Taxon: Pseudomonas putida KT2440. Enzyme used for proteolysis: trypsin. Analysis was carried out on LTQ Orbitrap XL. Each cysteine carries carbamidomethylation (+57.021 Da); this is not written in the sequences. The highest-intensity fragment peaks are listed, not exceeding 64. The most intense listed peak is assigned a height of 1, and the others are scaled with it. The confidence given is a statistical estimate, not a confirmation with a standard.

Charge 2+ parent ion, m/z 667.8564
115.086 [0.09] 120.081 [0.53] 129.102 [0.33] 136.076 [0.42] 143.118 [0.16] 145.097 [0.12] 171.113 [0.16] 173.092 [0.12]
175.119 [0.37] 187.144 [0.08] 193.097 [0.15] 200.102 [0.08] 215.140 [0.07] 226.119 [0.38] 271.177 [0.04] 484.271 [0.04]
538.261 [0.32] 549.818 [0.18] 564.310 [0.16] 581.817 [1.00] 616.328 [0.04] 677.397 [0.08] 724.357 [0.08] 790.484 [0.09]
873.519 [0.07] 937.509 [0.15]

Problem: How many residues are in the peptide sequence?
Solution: 11 residues.

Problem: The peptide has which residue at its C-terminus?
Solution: R, arginine.

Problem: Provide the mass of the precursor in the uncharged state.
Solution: First m/z − 1.00728, then × 2: 1333.698 Da.

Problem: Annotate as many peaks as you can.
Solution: 175.119 = y1 +R | 564.310 = y4 +ELF | 677.397 = y5 +I | 790.484 = y6 +L | 937.509 = y7 +M[+15.9949] | 581.817 = y9++ +PQ | 173.092 = b2 +TA | 873.519 = y7-CH4SO | 549.818 = y9-CH4SO++ | 145.097 = a2 | 226.119 = internal PQ | 120.081 = F immonium

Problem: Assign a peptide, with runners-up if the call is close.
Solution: TAPQM[+15.9949]LIELFR
Estimated probability: 0.90

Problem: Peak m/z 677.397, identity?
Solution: The m/z 677.397 peak is y5, meaning the last 5 residues (IELFR), charge 1+.

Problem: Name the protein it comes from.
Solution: Transcription termination/antitermination protein NusA (nusA, Q88DV6), residues 202 to 212.

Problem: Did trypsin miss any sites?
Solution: No.